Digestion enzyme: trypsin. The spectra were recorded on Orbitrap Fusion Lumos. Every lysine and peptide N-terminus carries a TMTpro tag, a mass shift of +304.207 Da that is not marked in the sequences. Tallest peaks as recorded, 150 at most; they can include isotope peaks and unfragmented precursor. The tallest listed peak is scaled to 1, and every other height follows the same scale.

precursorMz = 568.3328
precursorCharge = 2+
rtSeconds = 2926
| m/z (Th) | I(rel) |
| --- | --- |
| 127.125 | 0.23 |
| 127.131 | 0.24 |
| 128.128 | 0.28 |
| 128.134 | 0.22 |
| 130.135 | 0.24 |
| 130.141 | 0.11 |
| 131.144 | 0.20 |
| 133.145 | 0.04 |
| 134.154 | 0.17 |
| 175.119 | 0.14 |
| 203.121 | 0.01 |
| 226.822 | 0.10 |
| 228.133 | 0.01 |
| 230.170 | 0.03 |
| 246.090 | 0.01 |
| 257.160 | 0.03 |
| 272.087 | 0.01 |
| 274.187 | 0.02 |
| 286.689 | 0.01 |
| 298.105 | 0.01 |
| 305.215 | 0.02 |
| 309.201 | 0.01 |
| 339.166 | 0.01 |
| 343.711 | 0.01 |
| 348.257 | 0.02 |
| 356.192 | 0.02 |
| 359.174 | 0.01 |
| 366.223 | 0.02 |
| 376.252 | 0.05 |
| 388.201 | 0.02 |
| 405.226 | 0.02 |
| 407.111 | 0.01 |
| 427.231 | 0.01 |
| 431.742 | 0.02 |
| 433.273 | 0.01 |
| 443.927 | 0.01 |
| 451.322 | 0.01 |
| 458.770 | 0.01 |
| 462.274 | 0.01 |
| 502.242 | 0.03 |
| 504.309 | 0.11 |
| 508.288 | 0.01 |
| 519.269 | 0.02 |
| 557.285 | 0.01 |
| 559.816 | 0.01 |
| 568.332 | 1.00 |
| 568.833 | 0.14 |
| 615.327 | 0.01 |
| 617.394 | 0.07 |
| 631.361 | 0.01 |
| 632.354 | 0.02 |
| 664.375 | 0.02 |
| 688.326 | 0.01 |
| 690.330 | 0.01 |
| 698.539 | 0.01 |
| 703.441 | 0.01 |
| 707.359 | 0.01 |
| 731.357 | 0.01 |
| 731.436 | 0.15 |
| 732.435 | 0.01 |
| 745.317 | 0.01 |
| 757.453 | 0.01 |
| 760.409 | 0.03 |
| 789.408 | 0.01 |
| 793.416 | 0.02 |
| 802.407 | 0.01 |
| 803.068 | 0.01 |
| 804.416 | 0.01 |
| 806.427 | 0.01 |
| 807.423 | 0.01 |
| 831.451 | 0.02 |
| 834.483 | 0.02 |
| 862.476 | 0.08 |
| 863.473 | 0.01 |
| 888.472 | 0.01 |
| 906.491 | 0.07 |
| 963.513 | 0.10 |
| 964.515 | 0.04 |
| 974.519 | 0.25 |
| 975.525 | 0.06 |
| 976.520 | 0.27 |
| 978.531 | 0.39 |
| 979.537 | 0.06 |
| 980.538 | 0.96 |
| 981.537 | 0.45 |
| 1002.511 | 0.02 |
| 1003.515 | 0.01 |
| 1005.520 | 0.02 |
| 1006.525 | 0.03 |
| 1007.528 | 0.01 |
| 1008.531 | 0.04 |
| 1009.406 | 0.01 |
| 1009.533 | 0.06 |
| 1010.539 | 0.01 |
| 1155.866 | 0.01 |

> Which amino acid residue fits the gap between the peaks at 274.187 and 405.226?
Between the peaks lies a gap of 131.039, matching methionine (M), for which the residue mass is 131.040.

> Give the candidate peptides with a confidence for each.
AQLNMVR
Est. probability: 99%
Close rivals: none in contention

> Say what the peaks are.
reporter at 127.13; reporter at 127.13; reporter at 128.13; reporter at 128.13; reporter at 130.14; reporter at 130.14; reporter at 131.14; reporter at 133.15; reporter at 134.15; y(1) at 175.12; y(2)-NH3 at 257.16; y(2) at 274.19; intact tag at 305.22; a(1) at 348.26; internal QLN at 356.19; internal LNM at 359.17; b(1) at 376.25; y(3)-NH3 at 388.20; y(3) at 405.23; y(4)-NH3 at 502.24; b(2) at 504.31; y(4) at 519.27; parent-NH3++ at 559.82; parent++ at 568.33; parent++ iso1 at 568.83; y(5)-NH3 at 615.33; b(3) at 617.39; y(5) at 632.35; a(4) at 703.44; b(4) at 731.44; b(4) iso1 at 732.44; y(6) at 760.41; a(5) at 834.48; b(5) at 862.48; b(5) iso1 at 863.47

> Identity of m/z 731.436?
That peak, m/z 731.436, is b(4): the first 4 residues (AQLN), charge 1+.

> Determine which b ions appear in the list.
b1, b2, b3, b4 and b5.

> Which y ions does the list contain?
y1, y2, y3, y4, y5 and y6.